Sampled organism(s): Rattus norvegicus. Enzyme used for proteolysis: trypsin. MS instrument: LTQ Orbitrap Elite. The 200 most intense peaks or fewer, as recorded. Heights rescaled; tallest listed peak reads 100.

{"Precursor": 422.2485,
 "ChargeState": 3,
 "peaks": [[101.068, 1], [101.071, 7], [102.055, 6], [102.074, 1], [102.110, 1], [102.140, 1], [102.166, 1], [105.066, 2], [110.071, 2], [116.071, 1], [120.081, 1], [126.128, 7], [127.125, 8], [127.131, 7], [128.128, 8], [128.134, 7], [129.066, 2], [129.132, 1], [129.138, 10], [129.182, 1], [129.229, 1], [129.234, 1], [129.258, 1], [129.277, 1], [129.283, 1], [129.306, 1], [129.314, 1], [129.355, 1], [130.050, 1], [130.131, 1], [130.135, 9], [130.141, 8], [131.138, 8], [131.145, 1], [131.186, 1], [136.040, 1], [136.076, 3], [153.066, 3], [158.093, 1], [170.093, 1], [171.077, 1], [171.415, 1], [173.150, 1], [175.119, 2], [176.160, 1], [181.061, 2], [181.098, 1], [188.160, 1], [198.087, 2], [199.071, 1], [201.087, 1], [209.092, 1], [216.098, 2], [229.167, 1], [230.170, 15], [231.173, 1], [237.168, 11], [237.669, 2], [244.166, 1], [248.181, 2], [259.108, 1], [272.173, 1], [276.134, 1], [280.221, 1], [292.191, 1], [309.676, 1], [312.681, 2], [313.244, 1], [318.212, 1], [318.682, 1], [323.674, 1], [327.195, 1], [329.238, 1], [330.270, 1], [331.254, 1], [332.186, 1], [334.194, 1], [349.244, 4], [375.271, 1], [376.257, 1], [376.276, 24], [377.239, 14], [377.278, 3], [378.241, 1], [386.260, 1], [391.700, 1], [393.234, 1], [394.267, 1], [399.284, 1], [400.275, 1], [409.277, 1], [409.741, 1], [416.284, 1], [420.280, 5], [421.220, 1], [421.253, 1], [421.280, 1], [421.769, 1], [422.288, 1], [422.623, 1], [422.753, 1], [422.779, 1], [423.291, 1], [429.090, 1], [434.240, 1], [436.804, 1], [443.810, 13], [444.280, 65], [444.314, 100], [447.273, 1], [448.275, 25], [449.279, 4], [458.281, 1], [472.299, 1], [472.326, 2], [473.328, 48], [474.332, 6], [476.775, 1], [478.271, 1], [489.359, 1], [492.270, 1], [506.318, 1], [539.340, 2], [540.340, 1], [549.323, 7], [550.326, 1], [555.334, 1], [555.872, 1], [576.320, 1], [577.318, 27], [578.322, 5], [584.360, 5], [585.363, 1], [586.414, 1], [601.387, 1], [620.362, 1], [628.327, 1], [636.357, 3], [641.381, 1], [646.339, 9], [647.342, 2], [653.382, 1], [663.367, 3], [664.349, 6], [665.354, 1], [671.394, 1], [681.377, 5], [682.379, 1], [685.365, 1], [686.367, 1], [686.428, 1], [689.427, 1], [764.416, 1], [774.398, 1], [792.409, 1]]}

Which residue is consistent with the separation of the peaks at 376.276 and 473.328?
A difference of 97.052 is observed; it matches proline (P), residue mass 97.053.

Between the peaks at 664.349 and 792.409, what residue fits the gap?
Spacing 128.060 -> glutamine (Q), residue mass 128.059.

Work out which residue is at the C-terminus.
K = lysine.

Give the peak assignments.
| m/z | ion |
|---|---|
| 376.276 | y(1) |
| 473.328 | y(2) |
| 237.168 | y(2) 2+ |
| 601.387 | y(3) |
| 377.239 | b(1) |
| 448.275 | b(2) |
| 577.318 | b(3) |
| 664.349 | b(4) |
| 792.409 | b(5) |
| 584.360 | y(3)-NH3 |
| 671.394 | y(4)-NH3 |
| 646.339 | b(4)-H2O |
| 774.398 | b(5)-H2O |
| 349.244 | a(1) |
| 420.280 | a(2) |
| 549.323 | a(3) |
| 636.357 | a(4) |
| 764.416 | a(5) |
| 198.087 | internal SQ-H2O |
| 201.087 | internal AE |
| 216.098 | internal SQ |
| 101.071 | Q immonium |
| 102.055 | E immonium |
| 120.081 | F immonium |
| 230.170 | whole tag |
| 126.128 | tag reporter |
| 127.125 | tag reporter |
| 127.131 | tag reporter |
| 128.128 | tag reporter |
| 128.134 | tag reporter |
| 129.132 | tag reporter |
| 129.138 | tag reporter |
| 130.131 | tag reporter |
| 130.135 | tag reporter |
| 130.141 | tag reporter |
| 131.138 | tag reporter |
| 131.145 | tag reporter |
| 102.074 | Q immonium isotope |
| 231.173 | whole tag isotope |
| 237.669 | y(2) 2+ isotope |
| 377.278 | y(1) isotope |
| 378.241 | b(1) isotope |
| 421.280 | a(2) isotope |
| 449.279 | b(2) isotope |
| 474.332 | y(2) isotope |
| 550.326 | a(3) isotope |
| 578.322 | b(3) isotope |
| 585.363 | y(3)-NH3 isotope |
| 647.342 | b(4)-H2O isotope |
| 665.354 | b(4) isotope |

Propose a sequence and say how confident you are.
(tmt)-FAESQPK(tmt) [0.99]

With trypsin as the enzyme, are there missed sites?
There are none.